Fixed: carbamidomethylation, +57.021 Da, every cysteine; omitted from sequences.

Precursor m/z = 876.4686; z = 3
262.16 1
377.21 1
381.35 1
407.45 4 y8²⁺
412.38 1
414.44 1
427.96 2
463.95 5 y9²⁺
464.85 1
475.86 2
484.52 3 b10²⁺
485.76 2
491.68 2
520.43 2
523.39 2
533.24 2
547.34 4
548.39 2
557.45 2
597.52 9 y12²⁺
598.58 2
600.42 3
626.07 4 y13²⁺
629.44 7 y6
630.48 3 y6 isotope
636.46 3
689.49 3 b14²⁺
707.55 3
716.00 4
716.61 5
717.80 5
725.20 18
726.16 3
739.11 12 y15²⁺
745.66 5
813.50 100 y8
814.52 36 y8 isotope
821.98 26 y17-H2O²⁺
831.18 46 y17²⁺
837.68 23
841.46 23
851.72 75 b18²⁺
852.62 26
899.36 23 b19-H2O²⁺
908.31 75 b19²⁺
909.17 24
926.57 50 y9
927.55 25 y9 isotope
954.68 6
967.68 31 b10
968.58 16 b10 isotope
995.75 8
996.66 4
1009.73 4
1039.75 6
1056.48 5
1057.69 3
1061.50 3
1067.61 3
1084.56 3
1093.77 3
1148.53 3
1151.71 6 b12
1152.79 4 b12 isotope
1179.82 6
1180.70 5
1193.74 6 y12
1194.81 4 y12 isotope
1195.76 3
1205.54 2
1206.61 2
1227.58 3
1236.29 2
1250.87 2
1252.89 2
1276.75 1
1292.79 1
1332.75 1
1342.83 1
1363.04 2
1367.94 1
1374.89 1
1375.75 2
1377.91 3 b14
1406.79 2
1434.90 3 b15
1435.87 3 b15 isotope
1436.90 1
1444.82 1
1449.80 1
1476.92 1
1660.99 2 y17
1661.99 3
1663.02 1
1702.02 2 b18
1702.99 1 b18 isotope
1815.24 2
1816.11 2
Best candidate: RPSANGTGILPSPT[+27.9949]GPGILPSPAQGTR
Est. probability: 45%
Lower-ranked matches: RPSANGTGILPS[+27.9949]PTGPGILPSPAQGTR, 20%; RPSANGTGLLPS[+27.9949]PTGPGILPSPAQGTR, 20%
Neutral mass: 2626.384 Da

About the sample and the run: The biological source of the sample is Arabidopsis thaliana. Proteolytic enzyme: trypsin. What were the spectra measured on? LTQ Orbitrap Velos. Fragments were measured at unit resolution, so match them within 0.5 m/z.